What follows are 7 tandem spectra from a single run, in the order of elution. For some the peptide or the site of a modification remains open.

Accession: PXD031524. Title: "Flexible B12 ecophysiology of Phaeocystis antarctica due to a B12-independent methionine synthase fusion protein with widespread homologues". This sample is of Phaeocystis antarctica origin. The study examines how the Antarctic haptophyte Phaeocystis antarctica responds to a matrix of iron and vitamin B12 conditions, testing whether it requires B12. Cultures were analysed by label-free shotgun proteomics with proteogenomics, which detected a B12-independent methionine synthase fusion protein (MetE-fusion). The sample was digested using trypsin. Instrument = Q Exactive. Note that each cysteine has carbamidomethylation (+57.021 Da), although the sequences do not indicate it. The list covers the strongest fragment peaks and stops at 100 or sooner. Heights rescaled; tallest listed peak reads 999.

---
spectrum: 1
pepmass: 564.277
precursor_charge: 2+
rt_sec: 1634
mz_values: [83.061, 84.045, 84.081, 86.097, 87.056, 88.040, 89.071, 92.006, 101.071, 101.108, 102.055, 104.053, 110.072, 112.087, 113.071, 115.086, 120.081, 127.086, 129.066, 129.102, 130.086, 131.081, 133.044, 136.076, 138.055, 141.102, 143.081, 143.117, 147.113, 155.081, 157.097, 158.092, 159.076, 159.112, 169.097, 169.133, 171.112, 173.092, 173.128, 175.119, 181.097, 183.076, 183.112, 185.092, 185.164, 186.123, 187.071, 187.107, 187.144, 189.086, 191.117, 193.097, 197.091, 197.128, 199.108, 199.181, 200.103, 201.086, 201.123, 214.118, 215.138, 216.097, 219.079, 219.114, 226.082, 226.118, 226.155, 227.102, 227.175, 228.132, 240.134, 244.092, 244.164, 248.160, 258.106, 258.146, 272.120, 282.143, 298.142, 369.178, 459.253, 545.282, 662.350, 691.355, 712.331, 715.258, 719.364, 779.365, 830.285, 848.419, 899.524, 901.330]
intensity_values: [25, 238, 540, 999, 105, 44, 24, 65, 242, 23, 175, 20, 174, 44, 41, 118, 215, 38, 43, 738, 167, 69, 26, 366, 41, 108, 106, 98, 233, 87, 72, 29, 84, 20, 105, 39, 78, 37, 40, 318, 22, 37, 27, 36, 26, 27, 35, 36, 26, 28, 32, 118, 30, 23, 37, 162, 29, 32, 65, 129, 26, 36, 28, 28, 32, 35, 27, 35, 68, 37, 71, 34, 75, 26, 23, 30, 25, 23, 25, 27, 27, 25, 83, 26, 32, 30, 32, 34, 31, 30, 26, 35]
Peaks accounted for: nothing assigned
Likeliest peptide: unknown
Precursor neutral mass: 1126.539 Da

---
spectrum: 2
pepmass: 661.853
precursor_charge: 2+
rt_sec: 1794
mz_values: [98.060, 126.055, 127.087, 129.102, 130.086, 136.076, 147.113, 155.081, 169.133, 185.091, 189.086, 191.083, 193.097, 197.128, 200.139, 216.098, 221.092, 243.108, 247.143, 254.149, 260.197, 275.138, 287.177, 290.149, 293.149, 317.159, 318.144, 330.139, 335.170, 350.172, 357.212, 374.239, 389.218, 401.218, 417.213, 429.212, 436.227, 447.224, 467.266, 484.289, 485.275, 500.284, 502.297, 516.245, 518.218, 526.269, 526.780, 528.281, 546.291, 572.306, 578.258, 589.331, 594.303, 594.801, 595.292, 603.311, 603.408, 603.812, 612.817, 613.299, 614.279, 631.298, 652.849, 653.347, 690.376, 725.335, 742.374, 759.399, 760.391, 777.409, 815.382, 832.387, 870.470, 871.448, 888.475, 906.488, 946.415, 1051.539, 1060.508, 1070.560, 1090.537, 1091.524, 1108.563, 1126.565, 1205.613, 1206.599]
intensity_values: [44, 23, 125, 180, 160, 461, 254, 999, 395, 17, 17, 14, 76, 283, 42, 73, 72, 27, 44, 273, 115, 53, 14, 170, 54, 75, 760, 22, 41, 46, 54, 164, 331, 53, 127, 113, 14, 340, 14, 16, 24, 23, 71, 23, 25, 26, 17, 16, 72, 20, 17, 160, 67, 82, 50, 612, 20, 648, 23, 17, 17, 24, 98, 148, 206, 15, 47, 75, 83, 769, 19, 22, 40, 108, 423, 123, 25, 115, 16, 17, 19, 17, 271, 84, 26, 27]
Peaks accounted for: nothing assigned
Likeliest peptide: none found
Precursor neutral mass: 1321.691 Da

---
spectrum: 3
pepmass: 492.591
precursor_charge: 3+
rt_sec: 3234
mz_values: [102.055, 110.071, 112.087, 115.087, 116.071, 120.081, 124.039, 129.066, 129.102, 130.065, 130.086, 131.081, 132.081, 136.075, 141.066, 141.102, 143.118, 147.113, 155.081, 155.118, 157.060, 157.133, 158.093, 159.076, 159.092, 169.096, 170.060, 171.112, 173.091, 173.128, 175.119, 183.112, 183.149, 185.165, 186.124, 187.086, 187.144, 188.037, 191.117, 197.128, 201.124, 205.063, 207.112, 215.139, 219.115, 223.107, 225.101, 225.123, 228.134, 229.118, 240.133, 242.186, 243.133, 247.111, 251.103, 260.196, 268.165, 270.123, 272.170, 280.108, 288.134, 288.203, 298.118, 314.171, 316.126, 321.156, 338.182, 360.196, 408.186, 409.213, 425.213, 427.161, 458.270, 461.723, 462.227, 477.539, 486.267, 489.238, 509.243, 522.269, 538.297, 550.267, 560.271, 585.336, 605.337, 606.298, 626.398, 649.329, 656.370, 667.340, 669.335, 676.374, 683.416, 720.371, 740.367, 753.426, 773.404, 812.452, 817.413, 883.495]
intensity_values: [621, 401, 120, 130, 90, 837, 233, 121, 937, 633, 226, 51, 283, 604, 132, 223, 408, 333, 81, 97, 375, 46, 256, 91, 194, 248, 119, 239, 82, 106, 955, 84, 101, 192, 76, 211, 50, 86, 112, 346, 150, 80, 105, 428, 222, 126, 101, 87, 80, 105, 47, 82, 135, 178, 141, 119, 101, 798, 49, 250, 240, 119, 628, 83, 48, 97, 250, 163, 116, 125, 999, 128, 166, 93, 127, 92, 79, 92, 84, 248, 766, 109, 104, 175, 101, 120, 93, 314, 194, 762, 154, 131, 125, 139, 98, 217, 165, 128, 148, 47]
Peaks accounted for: y1 +R (175.119), y4 +EM[Oxidation]V (550.267), y5 +V (649.329), y6 +A (720.371), y7 +P (817.413), y7 2+ (409.213), b2 +M[Oxidation]V (247.111), b3 +I (360.196), b4 +E (489.238), b5 +A (560.271), y1-NH3 (158.093), y4-CH4SO (486.267), y5-CH4SO (585.336), y6-CH4SO (656.370), y7-CH4SO (753.426), b2-CH4SO (183.112), a2 (219.115), immonium E (102.055), immonium R-NH3 (112.087)
Likeliest peptide: M[Oxidation]VIEAVPAVEM[Oxidation]VR [90%]
Modified residues: oxidation on M1 and oxidation on M11
Calculated mass: 1474.7524 Da
Backbone bonds with an ion: 9 of 12
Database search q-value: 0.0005
Precursor neutral mass: 1474.751 Da

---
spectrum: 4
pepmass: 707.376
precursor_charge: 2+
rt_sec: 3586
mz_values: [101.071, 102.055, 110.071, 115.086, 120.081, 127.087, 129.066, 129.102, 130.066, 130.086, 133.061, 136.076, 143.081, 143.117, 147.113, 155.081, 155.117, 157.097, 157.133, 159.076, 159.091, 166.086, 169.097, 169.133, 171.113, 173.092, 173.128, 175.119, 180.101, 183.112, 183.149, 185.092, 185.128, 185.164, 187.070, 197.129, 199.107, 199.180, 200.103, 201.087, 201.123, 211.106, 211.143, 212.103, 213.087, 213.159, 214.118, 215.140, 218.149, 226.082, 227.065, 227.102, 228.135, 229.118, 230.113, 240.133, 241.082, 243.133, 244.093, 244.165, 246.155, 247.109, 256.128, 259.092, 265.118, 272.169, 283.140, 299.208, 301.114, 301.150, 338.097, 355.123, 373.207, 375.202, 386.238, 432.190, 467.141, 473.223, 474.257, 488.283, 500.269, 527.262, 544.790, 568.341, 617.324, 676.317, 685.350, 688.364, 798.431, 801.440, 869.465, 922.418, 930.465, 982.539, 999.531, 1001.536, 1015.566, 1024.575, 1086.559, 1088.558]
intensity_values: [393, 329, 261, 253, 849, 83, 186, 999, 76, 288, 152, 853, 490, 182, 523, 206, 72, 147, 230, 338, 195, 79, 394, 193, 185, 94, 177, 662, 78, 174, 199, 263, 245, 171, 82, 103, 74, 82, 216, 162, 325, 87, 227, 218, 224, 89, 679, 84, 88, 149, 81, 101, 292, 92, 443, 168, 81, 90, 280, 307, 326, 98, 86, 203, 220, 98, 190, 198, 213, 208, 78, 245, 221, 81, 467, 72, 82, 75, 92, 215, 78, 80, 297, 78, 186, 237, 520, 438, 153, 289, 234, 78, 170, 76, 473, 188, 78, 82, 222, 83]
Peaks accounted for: y1 +K (147.113), y2 +A (218.149), y4 +PA (386.238), y7 +PSD (685.350), y8 +I (798.431), y9 +A (869.465), b2 +SA (159.076), b3 +A (230.113), b5 +MA (432.190), y1-H2O (129.102), y1-NH3 (130.086), y2-NH3 (201.123), b3-H2O (212.103), b6-H2O (527.262)
Likeliest peptide: SAAMALAIPSDPAAK [95%]
Modified residues: none
Calculated mass: 1412.7334 Da
Backbone bonds with an ion: 9 of 14
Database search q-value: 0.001
Precursor neutral mass: 1412.737 Da

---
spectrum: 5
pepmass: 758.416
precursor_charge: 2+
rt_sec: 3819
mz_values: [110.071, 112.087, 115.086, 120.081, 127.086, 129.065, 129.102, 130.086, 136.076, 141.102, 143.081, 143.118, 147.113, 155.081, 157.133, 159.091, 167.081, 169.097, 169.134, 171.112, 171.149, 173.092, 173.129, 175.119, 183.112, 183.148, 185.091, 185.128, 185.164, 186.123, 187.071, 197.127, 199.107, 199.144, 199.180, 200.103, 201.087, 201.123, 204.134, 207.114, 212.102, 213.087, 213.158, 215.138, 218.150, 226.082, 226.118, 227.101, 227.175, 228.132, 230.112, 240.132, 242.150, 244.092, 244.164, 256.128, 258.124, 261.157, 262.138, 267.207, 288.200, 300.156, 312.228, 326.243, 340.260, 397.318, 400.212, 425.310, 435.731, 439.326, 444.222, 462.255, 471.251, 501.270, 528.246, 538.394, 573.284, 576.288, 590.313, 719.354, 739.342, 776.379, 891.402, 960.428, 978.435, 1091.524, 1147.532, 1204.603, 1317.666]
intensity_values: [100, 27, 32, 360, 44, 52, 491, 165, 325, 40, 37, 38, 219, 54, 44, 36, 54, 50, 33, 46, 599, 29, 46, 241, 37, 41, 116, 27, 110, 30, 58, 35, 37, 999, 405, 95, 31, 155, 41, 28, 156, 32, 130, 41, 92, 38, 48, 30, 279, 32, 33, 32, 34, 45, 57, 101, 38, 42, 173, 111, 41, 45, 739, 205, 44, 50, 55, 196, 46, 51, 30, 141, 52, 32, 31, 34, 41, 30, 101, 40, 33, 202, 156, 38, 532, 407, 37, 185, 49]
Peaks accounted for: nothing assigned
Likeliest peptide: no peptide assigned
Precursor neutral mass: 1514.817 Da

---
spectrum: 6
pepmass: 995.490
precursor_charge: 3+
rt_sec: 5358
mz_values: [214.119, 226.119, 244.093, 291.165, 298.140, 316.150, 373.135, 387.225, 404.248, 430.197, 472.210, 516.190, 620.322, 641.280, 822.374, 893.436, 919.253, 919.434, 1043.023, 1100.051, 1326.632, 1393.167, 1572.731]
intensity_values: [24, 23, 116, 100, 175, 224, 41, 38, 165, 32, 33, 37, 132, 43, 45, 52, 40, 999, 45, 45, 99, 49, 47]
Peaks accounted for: nothing assigned
Likeliest peptide: unknown
Precursor neutral mass: 2983.448 Da

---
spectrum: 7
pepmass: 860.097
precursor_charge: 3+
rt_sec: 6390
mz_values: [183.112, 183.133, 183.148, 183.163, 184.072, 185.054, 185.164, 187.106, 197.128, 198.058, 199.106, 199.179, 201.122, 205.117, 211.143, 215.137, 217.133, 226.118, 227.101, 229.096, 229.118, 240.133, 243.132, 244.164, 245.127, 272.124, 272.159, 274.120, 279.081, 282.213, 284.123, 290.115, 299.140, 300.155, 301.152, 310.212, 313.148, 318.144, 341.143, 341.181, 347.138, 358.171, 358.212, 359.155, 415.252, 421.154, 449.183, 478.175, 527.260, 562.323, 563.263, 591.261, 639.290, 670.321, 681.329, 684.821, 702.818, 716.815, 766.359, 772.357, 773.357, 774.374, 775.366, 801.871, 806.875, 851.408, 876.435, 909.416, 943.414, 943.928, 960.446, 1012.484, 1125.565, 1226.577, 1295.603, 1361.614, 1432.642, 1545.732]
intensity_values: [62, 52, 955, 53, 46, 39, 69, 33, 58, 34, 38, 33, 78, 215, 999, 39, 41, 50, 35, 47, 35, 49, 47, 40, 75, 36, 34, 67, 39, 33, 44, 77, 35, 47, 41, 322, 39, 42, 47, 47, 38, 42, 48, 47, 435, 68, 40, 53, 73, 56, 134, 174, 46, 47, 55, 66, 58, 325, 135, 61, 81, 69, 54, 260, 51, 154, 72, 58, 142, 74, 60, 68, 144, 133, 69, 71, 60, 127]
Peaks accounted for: y2 +VS (205.117), y4 +PI (415.252), y5 +F (562.323), b3 +AAM[Oxidation] (290.115), b4 +M (421.154), b5 +G (478.175), b6 +I (591.261), b13 (1361.614), b14 +A (1432.642), b14 2+ (716.815), b15 +L (1545.732), b15 2+ (773.357), b16 2+ +G (801.871), b17 2+ +V (851.408), y2-H2O (187.106), b3-CH4SO (226.118), b6-CH4SO (527.260), b19-H2O 2+ (943.414), b19-NH3 2+ (943.928), a6 (563.263), internal-GVD (272.124), internal-GIT (272.159), internal-PIV (310.212), internal-GM[Oxidation]I (318.144), internal-LFP (358.212), internal-GVDS (359.155), internal-M[Oxidation]MGI (449.183)
Likeliest peptide: AAM[Oxidation]MGITGM[Oxidation]ITHNALGVDSLFPIVS [55%]; or AAMM[Oxidation]GITGM[Oxidation]ITHNALGVDSLFPIVS [40%]
Too few site-determining ions to place the modification firmly.
Precursor neutral mass: 2577.269 Da